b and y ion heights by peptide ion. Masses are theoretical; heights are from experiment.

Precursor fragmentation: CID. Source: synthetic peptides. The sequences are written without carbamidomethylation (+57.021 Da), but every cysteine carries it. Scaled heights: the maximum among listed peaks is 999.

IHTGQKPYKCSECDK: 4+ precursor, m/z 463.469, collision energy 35
147.113 20 y1
205.113 20 b4++
251.150 250 b2
262.140 10 y2
333.190 20 b6++
352.198 40 b3
396.167 270 y9+++
399.641 80 y6++
405.210 20 b10+++
409.219 20 b4
422.170 50 y3
434.220 20 b11+++
438.865 20 y10+++
481.552 50 y11+++
500.559 110 y12+++
527.296 30 b9++
534.241 999 y13+++
537.278 110 b5
545.221 50 y8++
551.213 30 y4
568.920 200 b14+++
579.928 190 y14+++
593.747 919 y9++
638.245 50 y5
657.794 30 y10++
665.373 40 b6
750.334 20 y12++
798.276 40 y6
800.858 20 y13++
926.371 20 y7

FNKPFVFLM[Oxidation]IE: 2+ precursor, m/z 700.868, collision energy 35
261.145 270 y2
262.119 120 b2
317.671 10 b5++
390.214 150 b3
408.180 330 y3
440.739 30 b7++
487.266 40 b4
497.281 40 b8++
521.264 460 y4
570.312 240 y9++
627.334 559 y10++
634.335 380 b5
668.332 899 y5
733.403 999 b6
767.401 150 y6
880.472 480 b7
914.469 20 y7
993.556 400 b8
1011.522 759 y8
1139.617 180 y9
1140.591 559 b9
1253.660 70 y10

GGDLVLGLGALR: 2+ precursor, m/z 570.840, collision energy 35
175.119 30 y1
230.077 20 b3
288.203 110 y2
343.161 120 b4
359.240 240 y3
416.262 659 y4
442.230 490 b5
456.305 20 y9++
529.346 180 y5
555.314 689 b6
586.367 999 y6
612.335 140 b7
699.451 919 y7
725.419 549 b8
782.441 200 b9
798.520 240 y8
853.478 110 b10
911.604 10 y9
966.562 90 b11

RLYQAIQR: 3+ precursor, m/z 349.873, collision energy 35
135.600 100 b2++
152.092 30 y2++
175.119 290 y1
208.634 270 y3++
217.132 20 b3++
244.153 120 y4++
270.192 140 b2
281.161 719 b4++
303.178 999 y2
308.182 130 y5++
316.679 969 b5++
373.221 859 b6++
389.714 90 y6++
416.262 919 y3
433.256 250 b3
437.251 300 b7++
446.256 80 y7++
487.299 909 y4
561.314 380 b4
615.357 120 y5
632.352 480 b5

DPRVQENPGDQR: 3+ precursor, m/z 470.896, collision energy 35
185.098 20 b3++
286.643 729 y5++
298.661 70 b5++
303.178 360 y2
343.664 110 y6++
363.182 130 b6++
369.188 20 b3
408.186 180 y7++
418.204 70 y3
420.204 659 b7++
475.226 90 y4
497.241 90 b9++
521.749 20 y9++
554.755 130 b10++
572.279 999 y5
596.315 80 b5
599.800 20 y10++
686.322 70 y6
725.358 110 b6
815.364 30 y7
839.401 240 b7

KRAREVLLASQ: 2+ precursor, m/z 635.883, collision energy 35
234.108 92 y2
285.203 37 b2
305.146 37 y3
321.196 37 b5++
356.240 37 b3
370.730 37 b6++
418.230 92 y4
427.272 111 b7++
483.814 314 b8++
512.342 148 b4
519.333 333 b9++
531.314 111 y5
562.849 555 b10++
571.836 999 y10++
740.453 37 b6
759.425 37 y7
853.537 37 b7
915.526 55 y8
966.621 19 b8
986.563 222 y9
1037.658 37 b9
1124.690 148 b10
1142.664 74 y10

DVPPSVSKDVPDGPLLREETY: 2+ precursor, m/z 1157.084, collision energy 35
595.309 15 b6
596.796 75 y10++
697.315 30 y5
810.436 149 b8
859.933 15 y15++
909.468 104 y16++
925.463 104 b9
951.502 15 b18++
952.984 30 y17++
1001.510 60 y18++
1016.023 45 b19++
1020.536 30 y8
1024.531 164 b10
1050.036 805 y19++
1066.547 30 b20++
1077.557 999 y9
1099.571 820 y20++
1121.584 60 b11
1192.584 30 y10
1236.611 298 b12
1289.637 328 y11
1388.706 224 y12
1390.685 45 b14
1503.733 75 y13
1631.828 15 y14
1718.859 60 y15

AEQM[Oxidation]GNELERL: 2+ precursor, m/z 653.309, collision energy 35
288.203 194 y2
329.146 166 b3
330.190 28 y5++
417.246 222 y3
476.181 139 b4
489.240 83 y8++
530.330 361 y4
533.202 28 b5
553.269 694 y9++
587.761 999 b10++
617.790 139 y10++
659.372 83 y5
773.415 55 y6
776.288 55 b7
830.437 278 y7
889.372 55 b8
977.472 166 y8
1018.415 111 b9
1105.531 28 y9

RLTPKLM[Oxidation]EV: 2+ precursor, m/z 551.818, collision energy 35
270.192 91 b2
371.240 999 b3
394.164 272 y3
428.757 272 b7++
493.279 636 b8++
507.248 272 y4
596.388 726 b5
709.472 636 b6
732.396 454 y6
856.507 91 b7

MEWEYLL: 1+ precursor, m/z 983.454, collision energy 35
447.170 20 b3
537.292 20 y4
576.212 60 b4
723.371 70 y5
739.276 250 b5
852.360 999 b6

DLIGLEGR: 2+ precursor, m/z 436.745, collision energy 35
175.119 40 y1
229.118 370 b2
232.140 50 y2
322.690 240 y6++
342.202 390 b3
361.183 190 y3
379.232 60 y7++
399.224 80 b4
474.267 100 y4
512.308 130 b5
531.289 999 y5
641.350 40 b6
644.373 480 y6

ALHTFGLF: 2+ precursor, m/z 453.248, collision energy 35
166.086 490 y1
279.170 40 y2
322.187 30 b3
336.192 20 y3
370.708 130 b7++
423.235 30 b4
570.303 30 b5
584.308 20 y5
627.325 60 b6
721.367 20 y6
740.409 999 b7

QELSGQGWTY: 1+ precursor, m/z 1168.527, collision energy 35
371.193 91 b3
469.208 45 y3
515.246 114 b5
526.230 23 y4
643.305 318 b6
654.288 182 y5
700.326 159 b7
711.310 454 y6
798.342 568 y7
886.405 999 b8
911.426 795 y8
987.453 999 b9
1040.468 45 y9

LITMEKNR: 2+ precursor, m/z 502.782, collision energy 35
175.119 40 y1
227.175 90 b2
289.162 50 y2
328.223 60 b3
339.174 40 y5++
389.697 999 y6++
415.726 40 b7++
417.257 140 y3
446.239 170 y7++
459.264 30 b4
546.299 150 y4
588.306 30 b5
677.340 140 y5
716.401 10 b6
778.388 669 y6
830.444 30 b7